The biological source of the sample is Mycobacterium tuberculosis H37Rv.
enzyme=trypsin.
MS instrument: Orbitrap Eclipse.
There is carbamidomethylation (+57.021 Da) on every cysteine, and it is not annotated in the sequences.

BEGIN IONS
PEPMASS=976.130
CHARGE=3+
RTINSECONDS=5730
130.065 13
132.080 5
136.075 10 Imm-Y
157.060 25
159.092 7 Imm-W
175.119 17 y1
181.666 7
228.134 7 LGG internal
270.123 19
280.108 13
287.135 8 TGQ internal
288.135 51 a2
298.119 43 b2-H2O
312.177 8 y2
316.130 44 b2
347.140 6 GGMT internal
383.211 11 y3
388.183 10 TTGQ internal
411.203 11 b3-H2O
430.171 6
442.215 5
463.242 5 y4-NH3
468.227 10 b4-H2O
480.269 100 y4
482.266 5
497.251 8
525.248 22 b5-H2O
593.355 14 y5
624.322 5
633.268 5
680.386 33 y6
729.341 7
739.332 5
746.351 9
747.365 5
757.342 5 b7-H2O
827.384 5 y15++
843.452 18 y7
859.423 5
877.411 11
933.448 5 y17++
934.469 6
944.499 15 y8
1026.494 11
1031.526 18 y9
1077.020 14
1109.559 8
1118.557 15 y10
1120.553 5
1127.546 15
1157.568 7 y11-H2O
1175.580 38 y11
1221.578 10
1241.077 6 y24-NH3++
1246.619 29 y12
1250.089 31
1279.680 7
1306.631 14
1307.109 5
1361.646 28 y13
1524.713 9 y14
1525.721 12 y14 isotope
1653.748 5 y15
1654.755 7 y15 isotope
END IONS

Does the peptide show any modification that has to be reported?
None.

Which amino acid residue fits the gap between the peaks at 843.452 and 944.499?
The gap equals 101.047 and corresponds to threonine (T), which has a residue mass of 101.048.

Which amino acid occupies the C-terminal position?
R, arginine.

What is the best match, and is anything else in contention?
- EWLGGMTTGQIVEYDAGSSTYSLPAHR, firm

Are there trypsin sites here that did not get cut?
The peptide contains none.